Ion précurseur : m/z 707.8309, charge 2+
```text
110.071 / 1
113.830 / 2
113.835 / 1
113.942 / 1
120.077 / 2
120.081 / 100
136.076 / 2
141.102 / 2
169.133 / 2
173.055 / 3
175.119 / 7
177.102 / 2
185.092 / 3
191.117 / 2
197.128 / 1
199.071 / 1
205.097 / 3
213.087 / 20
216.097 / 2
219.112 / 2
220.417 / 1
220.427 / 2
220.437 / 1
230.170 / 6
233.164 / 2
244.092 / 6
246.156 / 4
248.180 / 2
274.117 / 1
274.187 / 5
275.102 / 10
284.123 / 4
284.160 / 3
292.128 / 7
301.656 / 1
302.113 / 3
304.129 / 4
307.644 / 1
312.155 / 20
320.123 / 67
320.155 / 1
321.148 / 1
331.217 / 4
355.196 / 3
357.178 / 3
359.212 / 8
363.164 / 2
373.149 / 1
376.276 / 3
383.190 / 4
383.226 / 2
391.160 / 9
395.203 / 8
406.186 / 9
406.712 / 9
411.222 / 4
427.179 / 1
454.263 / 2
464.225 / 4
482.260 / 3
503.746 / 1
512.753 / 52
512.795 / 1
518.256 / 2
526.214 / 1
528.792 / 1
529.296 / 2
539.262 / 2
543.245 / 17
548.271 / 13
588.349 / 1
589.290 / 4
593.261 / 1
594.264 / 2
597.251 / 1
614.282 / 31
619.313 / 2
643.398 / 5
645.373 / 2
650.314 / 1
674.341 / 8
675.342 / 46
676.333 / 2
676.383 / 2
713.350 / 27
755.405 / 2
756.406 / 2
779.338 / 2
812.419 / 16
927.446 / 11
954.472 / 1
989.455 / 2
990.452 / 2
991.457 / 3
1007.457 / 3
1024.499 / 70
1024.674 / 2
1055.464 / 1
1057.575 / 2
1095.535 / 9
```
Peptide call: DGFAPDVVAHC(+57.02)AR, 99%
Chemical formula: C60H91N19O19S
Monoisotopic mass: 1413.6459 Da
Precursor mass error: +0.9 ppm
Bond coverage: 12 of 12
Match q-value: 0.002
Taxon: Oceanidesulfovibrio marinus
Order not fixed by the main ion series: none
Marked peaks: F immonium = 120.081, y9 = 1024.499, b3 = 320.123, y9++ = 512.753, y5 = 614.282, y6 = 713.350, int PD = 213.087, int PDV = 312.155, y4 = 543.245, y7 = 812.419, y10++ = 548.271, y8 = 927.446, y7++ = 406.712, y3 = 406.186, b4 = 391.160, y10 = 1095.535, a3 = 292.128, y1 = 175.119, y8++ = 464.225, int APD = 284.123, int PDVV = 411.222, y2 = 246.156, int APDV = 383.190, b2 = 173.055, b3-H2O = 302.113, int PDVVA = 482.260, int PD-CO = 185.092, y6++ = 357.178, b10-H2O = 991.457, int GF = 205.097, a4 = 363.164, int FA-CO = 191.117, int GF-CO = 177.102, y10-H2O++ = 539.262, int FA = 219.112, y12++ = 650.314, b4-H2O = 373.149, y5-NH3 = 597.251, H immonium = 110.071, y9-H2O++ = 503.746, y4-NH3 = 526.214

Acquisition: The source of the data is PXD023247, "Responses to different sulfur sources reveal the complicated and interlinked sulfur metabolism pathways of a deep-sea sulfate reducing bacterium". The sample comes from Oceanidesulfovibrio marinus. Sample details: run type: fraction series; strain: CS1; material: cells. Proteins were digested with trypsin. Tandem mass spectra were obtained on Q Exactive Plus by means of HCD fragmentation.